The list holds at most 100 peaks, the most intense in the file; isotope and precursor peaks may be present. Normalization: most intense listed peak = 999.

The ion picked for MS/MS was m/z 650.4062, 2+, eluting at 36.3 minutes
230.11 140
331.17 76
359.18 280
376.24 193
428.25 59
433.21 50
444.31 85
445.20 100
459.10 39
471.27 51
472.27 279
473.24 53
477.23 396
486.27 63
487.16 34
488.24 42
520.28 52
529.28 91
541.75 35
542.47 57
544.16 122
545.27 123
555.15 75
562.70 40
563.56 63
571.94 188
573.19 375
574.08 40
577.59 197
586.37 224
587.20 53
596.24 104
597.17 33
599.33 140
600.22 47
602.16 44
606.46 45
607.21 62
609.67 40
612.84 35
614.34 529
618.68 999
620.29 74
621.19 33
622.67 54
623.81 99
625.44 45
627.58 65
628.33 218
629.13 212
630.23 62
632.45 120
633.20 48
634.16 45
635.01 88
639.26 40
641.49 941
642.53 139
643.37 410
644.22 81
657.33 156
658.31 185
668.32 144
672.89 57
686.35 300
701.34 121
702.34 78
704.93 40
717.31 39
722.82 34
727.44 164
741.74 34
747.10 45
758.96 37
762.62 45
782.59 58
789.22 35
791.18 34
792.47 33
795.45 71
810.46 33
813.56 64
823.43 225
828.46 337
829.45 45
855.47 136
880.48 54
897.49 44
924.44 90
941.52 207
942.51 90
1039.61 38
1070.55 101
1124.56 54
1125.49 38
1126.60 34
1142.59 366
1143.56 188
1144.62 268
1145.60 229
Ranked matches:
1. [TMT6plex]-EITIHTK[TMT6plex] [near certain, 99%]
Formula: C53[13C]8H104N12[15N]2O16
Calculated mass: 1298.7964 Da
Explained intensity: 41%
Cleavages seen: 6 of 6
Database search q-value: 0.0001
Protein match: Podocalyxin (PODXL, O00592)
Protein positions: 412-418
Measured neutral mass: 1298.798 Da
Order taken from the database: none
Peak identities: 641.49 (parent-H2O++), 614.34 (y(3)), 477.23 (y(2)), 573.19 (b(3)), 828.46 (y(5)), 686.35 (b(4)), 359.18 (b(1)), 472.27 (b(2)), 823.43 (b(5)), 941.52 (y(6)), 376.24 (y(1)), 727.44 (y(4)), 668.32 (b(4)-H2O), 545.27 (a(3)), 596.24 (y(3)-H2O), 924.44 (b(6)), 942.51 (y(6) M+1), 444.31 (a(2)), 331.17 (a(1)), 795.45 (a(5)), 473.24 (b(2) M+1), 471.27 (y(6)++), 829.45 (y(5) M+1), 574.08 (b(3) M+1), 810.46 (y(5)-H2O), 597.17 (y(3)-H2O M+1)

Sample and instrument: Species sampled: Homo sapiens. The peptides result from digestion with trypsin. Setup: Orbitrap Fusion, CID. Fragment masses are of low resolution, good to about 0.5 m/z.